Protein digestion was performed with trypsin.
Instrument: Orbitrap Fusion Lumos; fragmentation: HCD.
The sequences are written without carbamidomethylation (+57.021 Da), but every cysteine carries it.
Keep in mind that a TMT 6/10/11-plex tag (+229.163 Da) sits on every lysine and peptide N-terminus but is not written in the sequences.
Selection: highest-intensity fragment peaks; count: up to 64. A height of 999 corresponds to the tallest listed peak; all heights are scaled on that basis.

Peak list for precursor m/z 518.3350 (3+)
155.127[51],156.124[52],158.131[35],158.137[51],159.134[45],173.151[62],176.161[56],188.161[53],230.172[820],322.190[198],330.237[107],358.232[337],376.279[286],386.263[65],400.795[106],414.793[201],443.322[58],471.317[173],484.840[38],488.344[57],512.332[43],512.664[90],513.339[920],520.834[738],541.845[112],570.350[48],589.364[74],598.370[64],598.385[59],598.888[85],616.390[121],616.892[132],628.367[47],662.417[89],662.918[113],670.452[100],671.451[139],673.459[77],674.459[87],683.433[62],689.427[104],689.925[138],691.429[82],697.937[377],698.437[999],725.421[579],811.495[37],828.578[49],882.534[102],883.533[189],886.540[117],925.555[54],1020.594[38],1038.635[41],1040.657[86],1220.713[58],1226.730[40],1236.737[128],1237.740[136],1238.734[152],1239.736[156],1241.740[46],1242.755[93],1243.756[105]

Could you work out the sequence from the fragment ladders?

The precursor ion at m/z 518.3350 carries charge 3+, so its neutral mass is 1551.983 Da.

y ladder as read from the C-terminus, with water plus a proton (19.018) as the base:
y1 376.279: +357.261 = K(+229.16)
y2 513.339: +137.060 = H
y3 628.367: +115.028 = D
y4 725.421: +97.054 = P
Taking the last y ion from MH+ leaves 827.57 = a gap that this step does not resolve

b series read N-terminus first; origin at a proton (1.007):
b1 358.232: +357.225 = Q with the terminal +229.16
b2 471.317: +113.085 = L/I
b3 828.578: +357.261 = K(+229.16)
b5 1040.657: +212.079 = tentatively D + P, order unknown
From the last b ion up to MH+ less water: 494.32 = tentatively H + K(+229.16), order unknown

The peptide that matches is QIKPDHK, with a calculated mass of 1551.971 Da. Caveat: nothing in these steps tells L from I.

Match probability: 0.99
Ions assigned: tag ion = 230.172, a(1) = 330.237, b(1) = 358.232, y(1) = 376.279, b(3)++ = 414.793, a(2) = 443.322, b(2) = 471.317, p-H2O+++ = 512.332, p-NH3+++ = 512.664, y(2) = 513.339, b(5)++ = 520.834, y(5)++ = 541.845, KPD internal = 570.350, b(6)++ = 589.364, y(6)++ = 598.385, y(6)++ M+1 = 598.888, y(3) = 628.367, IKPD internal = 683.433, y(4) = 725.421, b(3) = 828.578, b(5) = 1040.657